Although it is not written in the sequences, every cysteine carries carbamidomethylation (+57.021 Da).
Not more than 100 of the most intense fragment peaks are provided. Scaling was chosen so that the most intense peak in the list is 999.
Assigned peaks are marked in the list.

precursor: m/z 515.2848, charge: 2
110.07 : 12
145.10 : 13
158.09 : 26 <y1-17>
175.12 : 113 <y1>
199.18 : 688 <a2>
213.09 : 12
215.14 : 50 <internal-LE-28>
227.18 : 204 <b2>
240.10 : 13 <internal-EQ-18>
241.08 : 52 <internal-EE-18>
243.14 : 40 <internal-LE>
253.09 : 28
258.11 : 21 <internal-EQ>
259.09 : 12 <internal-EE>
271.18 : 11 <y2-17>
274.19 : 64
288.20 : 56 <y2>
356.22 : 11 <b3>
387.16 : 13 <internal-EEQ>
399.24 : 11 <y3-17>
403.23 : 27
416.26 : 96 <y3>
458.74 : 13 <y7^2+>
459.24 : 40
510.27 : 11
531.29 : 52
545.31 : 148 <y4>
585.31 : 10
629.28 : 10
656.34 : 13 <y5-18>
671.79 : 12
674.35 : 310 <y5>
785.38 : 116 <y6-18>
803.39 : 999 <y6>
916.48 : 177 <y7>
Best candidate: LLEEEQLR
Posterior probability: 0.98
PTMs: none | Molecular formula: C44H76N12O16 | Calculated monoisotopic mass: 1028.5502 Da | Precursor error: +4.7 ppm | Neutral mass: 1028.555 Da | Order not shown by the fragments: none

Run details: Organism: Homo sapiens. Digestion enzyme: trypsin. Fragmentation = HCD.